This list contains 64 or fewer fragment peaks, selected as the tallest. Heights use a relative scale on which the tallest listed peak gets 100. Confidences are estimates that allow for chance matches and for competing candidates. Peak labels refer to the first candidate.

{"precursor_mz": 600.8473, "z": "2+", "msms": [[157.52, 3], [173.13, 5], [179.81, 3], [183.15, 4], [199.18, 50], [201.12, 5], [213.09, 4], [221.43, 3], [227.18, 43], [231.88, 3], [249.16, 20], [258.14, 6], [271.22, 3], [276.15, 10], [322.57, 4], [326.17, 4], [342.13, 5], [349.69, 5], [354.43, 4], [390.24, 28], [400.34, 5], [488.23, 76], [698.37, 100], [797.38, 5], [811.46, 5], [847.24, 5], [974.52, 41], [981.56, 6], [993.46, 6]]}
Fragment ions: 276.15 [y2] | 488.23 [y4] | 698.37 [y6] | 349.69 [y6(2+)] | 811.46 [y7] | 974.52 [y8] | 227.18 [b2] | 390.24 [b3] | 258.14 [y2-18] | 199.18 [a2] | 213.09 [internal-PD] | 326.17 [internal-LPD] | 342.13 [internal-PDE]
Sequence: LIYIPLPDEK (confident)
Modifications: none
Calculated monoisotopic mass: 1199.6802 Da
Precursor mass error: -0.1 ppm
Share of listed intensity explained: 82%
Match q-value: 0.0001
Organism: Homo sapiens
Observed mass: 1199.680 Da
Peptide ends: one end was not made by the enzyme
Order taken from the database: P5-L6, P7-D8, E9-K10

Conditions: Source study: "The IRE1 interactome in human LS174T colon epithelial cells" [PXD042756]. Organism: Homo sapiens. The protease here was trypsin. The instrument was Q Exactive. Charge deconvolution was applied to those fragments whose charge was readable.